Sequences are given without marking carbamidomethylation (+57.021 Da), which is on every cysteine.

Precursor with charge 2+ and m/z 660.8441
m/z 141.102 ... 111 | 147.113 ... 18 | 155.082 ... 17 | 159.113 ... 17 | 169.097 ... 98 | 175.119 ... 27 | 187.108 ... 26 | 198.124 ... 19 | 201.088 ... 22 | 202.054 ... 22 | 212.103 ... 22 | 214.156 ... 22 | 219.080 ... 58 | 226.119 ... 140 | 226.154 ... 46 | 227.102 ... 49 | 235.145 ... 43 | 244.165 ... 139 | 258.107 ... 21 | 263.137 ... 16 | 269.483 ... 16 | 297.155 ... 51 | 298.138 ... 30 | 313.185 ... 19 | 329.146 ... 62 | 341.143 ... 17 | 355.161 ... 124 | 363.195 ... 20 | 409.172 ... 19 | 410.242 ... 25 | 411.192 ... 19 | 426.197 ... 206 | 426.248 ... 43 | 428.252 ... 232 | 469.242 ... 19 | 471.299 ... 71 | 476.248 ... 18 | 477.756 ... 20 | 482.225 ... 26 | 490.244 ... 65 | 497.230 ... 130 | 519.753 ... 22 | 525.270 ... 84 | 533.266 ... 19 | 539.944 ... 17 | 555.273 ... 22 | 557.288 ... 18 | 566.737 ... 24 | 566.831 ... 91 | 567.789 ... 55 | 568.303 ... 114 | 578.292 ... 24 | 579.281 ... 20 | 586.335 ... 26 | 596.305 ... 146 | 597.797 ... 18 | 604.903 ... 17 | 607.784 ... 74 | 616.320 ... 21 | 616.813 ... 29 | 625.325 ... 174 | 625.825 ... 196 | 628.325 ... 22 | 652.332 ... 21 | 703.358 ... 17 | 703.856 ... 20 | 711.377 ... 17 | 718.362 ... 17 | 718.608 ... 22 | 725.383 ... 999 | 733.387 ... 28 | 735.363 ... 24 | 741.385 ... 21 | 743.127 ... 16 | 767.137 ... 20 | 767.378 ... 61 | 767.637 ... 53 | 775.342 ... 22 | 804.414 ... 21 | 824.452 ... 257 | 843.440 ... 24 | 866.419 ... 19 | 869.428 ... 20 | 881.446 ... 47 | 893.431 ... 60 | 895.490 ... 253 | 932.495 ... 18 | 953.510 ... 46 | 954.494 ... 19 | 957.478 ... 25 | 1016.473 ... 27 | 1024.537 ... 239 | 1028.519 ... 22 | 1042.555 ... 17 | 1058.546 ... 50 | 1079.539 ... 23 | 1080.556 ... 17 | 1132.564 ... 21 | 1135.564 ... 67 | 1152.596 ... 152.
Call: APQEAVPAEPSPK
How sure: 0.99
Mods: none
Theoretical neutral mass: 1319.6721 Da
Cleavages seen: 11 of 12
Source protein: Zinc finger protein 574 (ZNF574, Q6ZN55)
Protein positions: 103-115
Neutral mass: 1319.674 Da
Interpreted peaks:
* 725.383 = y7
* 824.452 = y8
* 895.490 = y9
* 1024.537 = y10
* 428.252 = y4
* 426.197 = b4
* 625.825 = y12(2+) isotope
* 625.325 = y12(2+)
* 1152.596 = y11
* 596.305 = b6
* 226.119 = internal PQ
* 244.165 = y2
* 497.230 = b5
* 355.161 = internal PQE
* 141.102 = a2
* 169.097 = b2
* 525.270 = internal PQEAV
* 1135.564 = y11-17
* 329.146 = internal QEA
* 893.431 = b9
* 567.789 = y11-18(2+)
* 297.155 = b3
* 227.102 = internal EP
* 226.154 = y2-18
* 298.138 = internal PAE
* 616.813 = y12-17(2+)
* 482.225 = internal PAEPS
* 410.242 = y4-18
* 578.292 = b6-18
* 628.325 = y6
* 201.088 = internal EA
* 652.332 = p-17(2+)
* 258.107 = internal QE
* 616.320 = y12-18(2+)
* 363.195 = y7(2+)
* 579.281 = b6-17
* 409.172 = b4-17
* 198.124 = internal PQ-28
* 469.242 = a5
* 313.185 = y3-18
* 147.113 = y1
* 557.288 = y5

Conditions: The sample was taken from Homo sapiens. Sample details: strain: NB4; material: cells; medium: RPMI-1640; method: label-free nanoLC-MS/MS, Q Exactive, Top10 HCD. Fragmentation used: HCD.